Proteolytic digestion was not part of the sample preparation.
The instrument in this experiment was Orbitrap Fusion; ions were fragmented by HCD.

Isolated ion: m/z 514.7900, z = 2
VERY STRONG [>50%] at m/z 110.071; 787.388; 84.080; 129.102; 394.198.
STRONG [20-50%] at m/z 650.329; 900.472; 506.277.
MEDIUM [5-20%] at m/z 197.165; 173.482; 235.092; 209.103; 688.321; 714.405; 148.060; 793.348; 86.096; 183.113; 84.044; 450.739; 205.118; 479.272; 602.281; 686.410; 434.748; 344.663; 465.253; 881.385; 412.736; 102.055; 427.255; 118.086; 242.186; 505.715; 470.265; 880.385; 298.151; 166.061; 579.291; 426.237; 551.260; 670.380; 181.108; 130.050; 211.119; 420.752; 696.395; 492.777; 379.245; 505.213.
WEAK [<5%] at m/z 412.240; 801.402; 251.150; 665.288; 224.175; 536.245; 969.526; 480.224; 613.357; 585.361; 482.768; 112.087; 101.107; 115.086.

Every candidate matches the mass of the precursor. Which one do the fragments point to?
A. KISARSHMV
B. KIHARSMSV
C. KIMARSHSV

KIHARSMSV, choice B.

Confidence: secure
What each peak is: y1 at 118.09; y2 at 205.12; y5 at 579.29; y6 at 650.33; y7 at 787.39; y7^2 at 394.20; y8 at 900.47; y8^2 at 450.74; b2 at 242.19; b3 at 379.25; b7^2 at 412.74; b2-H2O at 224.18; a1 at 101.11; p-NH3^2 at 506.28; internal HA-CO at 181.11; internal HA at 209.10; internal IH at 251.15; K-NH3 immonium at 84.08; L/I immonium at 86.10; H immonium at 110.07; R-NH3 immonium at 112.09